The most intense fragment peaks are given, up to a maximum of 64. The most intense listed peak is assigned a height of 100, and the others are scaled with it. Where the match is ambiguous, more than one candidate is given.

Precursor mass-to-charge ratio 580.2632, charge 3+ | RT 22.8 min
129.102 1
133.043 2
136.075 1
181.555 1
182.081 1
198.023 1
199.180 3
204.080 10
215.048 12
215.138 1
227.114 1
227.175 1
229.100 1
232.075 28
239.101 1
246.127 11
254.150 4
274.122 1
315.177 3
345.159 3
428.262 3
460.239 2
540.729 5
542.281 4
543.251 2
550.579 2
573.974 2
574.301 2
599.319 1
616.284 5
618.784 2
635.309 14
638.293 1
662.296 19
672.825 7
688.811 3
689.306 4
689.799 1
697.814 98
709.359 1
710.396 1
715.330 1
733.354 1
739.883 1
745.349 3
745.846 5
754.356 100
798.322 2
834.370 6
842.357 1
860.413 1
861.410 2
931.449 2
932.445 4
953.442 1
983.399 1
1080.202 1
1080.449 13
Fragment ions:
| m/z | ion |
|---|---|
| 182.081 | y1 |
| 239.101 | y2 |
| 638.293 | y6 |
| 798.322 | y7 |
| 983.399 | y9 |
| 1080.449 | y10 |
| 540.729 | y10++ |
| 618.784 | y11++ |
| 662.296 | y12++ |
| 697.814 | y13++ |
| 754.356 | y14++ |
| 834.370 | y15++ |
| 232.075 | b2 |
| 345.159 | b3 |
| 688.811 | y13-H2O++ |
| 689.306 | y13-NH3++ |
| 745.349 | y14-H2O++ |
| 745.846 | y14-NH3++ |
| 204.080 | a2 |
| 246.127 | int(C[+57.0215]I-CO) |
| 274.122 | int(C[+57.0215]I) |
| 315.177 | int(ASR) |
| 428.262 | int(IASR) |
| 133.043 | imm C(cam) |
| 136.075 | imm Y |
Candidate peptides: {"AC[+57.0215]IASRPGQC[+57.0215]GRADGY": 0.99}
PTMs: carbamidomethylation on C2 and carbamidomethylation on C10
Theoretical neutral mass: 1737.7675 Da
Error: +0.1 ppm
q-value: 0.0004
Source protein: Small ribosomal subunit protein eS8 (RPS8, P62241)
Residues: 173-188
Species: Homo sapiens
Observed mass: 1737.768 Da
Residues the ladder does not order: G8-Q9, G11-D14

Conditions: The sample was taken from Homo sapiens. The enzyme used for digestion was chymotrypsin. Fragment spectra were generated by HCD and measured on Orbitrap Eclipse.